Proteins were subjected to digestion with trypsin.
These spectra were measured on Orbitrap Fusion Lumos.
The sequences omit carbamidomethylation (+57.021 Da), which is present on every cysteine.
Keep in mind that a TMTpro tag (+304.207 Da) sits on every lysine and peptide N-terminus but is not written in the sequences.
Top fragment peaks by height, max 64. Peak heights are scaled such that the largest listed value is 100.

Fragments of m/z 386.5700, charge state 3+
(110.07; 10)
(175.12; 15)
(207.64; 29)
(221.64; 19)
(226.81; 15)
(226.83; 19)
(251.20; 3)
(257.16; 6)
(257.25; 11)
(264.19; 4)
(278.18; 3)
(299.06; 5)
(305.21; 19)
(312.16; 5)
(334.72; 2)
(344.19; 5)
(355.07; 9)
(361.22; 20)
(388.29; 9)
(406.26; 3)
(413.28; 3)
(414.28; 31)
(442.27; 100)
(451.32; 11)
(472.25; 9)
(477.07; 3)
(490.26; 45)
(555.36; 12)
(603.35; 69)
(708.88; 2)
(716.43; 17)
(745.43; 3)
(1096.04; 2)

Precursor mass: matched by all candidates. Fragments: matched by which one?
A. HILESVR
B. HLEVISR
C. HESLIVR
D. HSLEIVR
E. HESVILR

A.

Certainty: very strong, 99%
Fragment ions:
- imm H, 110.07
- y(1), 175.12
- b(1)(2+), 221.64
- y(2)-17, 257.16
- b(2)(2+), 278.18
- tag ion, 305.21
- b(3)(2+), 334.72
- y(3)-17, 344.19
- y(3), 361.22
- a(1), 414.28
- b(1), 442.27
- y(4)-18, 472.25
- y(4), 490.26
- b(2), 555.36
- y(5), 603.35
- y(6), 716.43